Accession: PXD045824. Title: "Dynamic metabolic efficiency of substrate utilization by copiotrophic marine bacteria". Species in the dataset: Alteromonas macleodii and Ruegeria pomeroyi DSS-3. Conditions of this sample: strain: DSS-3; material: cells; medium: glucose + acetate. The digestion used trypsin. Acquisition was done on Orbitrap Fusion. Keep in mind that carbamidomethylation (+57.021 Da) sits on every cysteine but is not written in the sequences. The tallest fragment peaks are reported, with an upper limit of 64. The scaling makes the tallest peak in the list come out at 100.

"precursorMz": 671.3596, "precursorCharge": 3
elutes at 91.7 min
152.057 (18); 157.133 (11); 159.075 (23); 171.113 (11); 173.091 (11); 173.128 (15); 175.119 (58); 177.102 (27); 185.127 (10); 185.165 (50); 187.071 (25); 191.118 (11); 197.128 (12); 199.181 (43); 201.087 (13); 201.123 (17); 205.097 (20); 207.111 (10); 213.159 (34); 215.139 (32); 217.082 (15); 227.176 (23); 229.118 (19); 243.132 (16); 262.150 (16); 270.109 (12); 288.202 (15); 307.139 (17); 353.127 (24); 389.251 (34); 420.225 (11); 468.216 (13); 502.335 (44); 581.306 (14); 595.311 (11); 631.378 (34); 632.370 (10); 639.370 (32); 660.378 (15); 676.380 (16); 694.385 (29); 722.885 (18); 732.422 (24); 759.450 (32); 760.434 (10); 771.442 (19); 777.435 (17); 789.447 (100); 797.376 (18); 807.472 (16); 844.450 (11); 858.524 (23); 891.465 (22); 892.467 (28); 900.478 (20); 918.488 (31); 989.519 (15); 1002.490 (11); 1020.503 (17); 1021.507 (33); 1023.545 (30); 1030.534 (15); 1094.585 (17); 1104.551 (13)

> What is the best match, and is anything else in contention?
ILSGHSVLTDAEGTEITLR
Confidence: firm, 99%
Other possibilities: none close

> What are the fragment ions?
m/z 175.119: y1
m/z 288.202: y2
m/z 389.251: y3
m/z 502.335: y4
m/z 631.378: y5
m/z 732.422: y6
m/z 789.447: y7
m/z 918.488: y8
m/z 989.519: y9
m/z 1104.551: y10
m/z 227.176: b2
m/z 694.385: b7
m/z 807.472: b8
m/z 1023.545: b10
m/z 1094.585: b11
m/z 771.442: y7-18
m/z 900.478: y8-18
m/z 676.380: b7-18
m/z 199.181: a2
m/z 159.075: int GT
m/z 173.091: int AE-28
m/z 173.128: int LS-28
m/z 185.165: int VL-28
m/z 187.071: int DA
m/z 197.128: int LT-18
m/z 201.087: int AE
m/z 201.123: int LS
m/z 213.159: int VL
m/z 215.139: int LT
m/z 217.082: int TD
m/z 243.132: int EI